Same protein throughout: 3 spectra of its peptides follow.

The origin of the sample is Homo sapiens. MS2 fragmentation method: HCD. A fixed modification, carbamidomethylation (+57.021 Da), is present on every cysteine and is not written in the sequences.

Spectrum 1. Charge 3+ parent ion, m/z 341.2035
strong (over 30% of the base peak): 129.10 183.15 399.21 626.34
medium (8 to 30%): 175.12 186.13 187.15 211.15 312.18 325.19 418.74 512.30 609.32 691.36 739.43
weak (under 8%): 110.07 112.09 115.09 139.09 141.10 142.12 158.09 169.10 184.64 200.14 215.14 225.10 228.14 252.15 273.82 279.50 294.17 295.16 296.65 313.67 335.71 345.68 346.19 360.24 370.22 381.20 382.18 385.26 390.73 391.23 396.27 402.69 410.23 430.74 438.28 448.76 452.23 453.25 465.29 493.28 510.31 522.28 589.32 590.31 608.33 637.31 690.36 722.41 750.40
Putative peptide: GKPINLSHR
Conf.: 99%
Close rivals: none
Peak assignments:
110.07	imm(H)
112.09	imm(R-NH3)
158.09	y1-NH3
169.10	b2-NH3
175.12	y1
183.15	internal PI-CO
186.13	b2
200.14	internal IN-CO
211.15	internal PI
225.10	internal SH
228.14	internal IN
279.50	y7+++
294.17	y2-H2O
295.16	y2-NH3
312.18	y2
313.67	y5++
325.19	internal PIN
370.22	y6++
381.20	y3-H2O
382.18	y3-NH3
396.27	b4
399.21	y3
410.23	y7-NH3++
418.74	y7++
438.28	internal PINL
452.23	internal NLSH
493.28	b5-NH3
510.31	b5
512.30	y4
608.33	y5-H2O
609.32	y5-NH3
626.34	y5
722.41	y6-NH3
739.43	y6

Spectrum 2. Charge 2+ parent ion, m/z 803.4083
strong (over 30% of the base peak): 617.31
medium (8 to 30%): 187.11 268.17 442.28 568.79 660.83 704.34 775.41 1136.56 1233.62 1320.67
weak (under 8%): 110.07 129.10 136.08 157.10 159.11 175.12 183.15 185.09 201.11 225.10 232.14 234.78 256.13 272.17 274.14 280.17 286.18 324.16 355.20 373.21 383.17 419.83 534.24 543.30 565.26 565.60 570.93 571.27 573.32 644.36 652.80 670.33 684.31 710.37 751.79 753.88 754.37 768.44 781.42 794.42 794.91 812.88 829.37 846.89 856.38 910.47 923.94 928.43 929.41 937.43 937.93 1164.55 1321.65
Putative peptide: VSVSPPEEHAMPIGR
Conf.: 99%
Close rivals: none
Peak assignments:
110.07	imm(H)
157.10	internal SP-CO
159.11	a2
175.12	y1
185.09	internal SP
187.11	b2
232.14	y2
256.13	internal SVS-H2O
268.17	b3-H2O
274.14	internal SVS
286.18	b3
324.16	internal PPE
355.20	b4-H2O
373.21	b4
442.28	y4
568.79	y10++
573.32	y5
617.31	y11++
644.36	y6
660.83	y12++
710.37	y13++
753.88	y14++
781.42	y7
794.42	parent-H2O++
794.91	parent-NH3++
910.47	y8
1136.56	y10
1164.55	b11
1233.62	y11

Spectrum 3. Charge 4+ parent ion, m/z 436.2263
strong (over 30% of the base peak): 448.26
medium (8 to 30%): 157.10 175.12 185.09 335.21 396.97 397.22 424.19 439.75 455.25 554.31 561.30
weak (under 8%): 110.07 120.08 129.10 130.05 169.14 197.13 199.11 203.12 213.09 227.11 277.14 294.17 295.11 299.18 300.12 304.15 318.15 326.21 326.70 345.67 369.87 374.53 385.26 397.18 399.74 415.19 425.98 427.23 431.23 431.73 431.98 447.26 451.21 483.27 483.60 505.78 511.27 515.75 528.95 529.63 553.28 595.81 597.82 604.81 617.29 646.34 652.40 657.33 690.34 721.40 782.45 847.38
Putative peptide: (+43.01)-NHRPSPDPEQRPLR
Conf.: 90%
Close rivals: none
Peak assignments:
110.07	imm(H)
157.10	internal PS-CO
175.12	y1
185.09	internal PS
199.11	internal PE-CO
213.09	internal PD
227.11	internal PE
294.17	internal HR
299.18	y7+++
300.12	internal SPD
318.15	b5++
326.70	y5-NH3++
335.21	y5++
369.87	y9+++
385.26	y3
396.97	y13++++
397.18	internal PSPD
397.22	y13++++ isotope
399.74	y6++
415.19	b7-H2O++
424.19	b7++
431.23	y11+++
431.73	parent-H2O++++
431.98	parent-NH3++++
439.75	y7-NH3++
448.26	y7++
483.27	y12+++
483.60	y12+++ isotope
505.78	y8++
511.27	internal PEQR
528.95	y13+++
554.31	y9++
597.82	y10++
646.34	y11++
652.40	y5-NH3
721.40	internal PEQRPL
847.38	b7

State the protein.
Transcription factor ETV6 (ETV6, P41212).

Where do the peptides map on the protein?
NHRPSPDPEQRPLR (189-202), GKPINLSHR (301-309), VSVSPPEEHAMPIGR (320-334).

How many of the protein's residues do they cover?
8% of the sequence (38 out of 452 residues).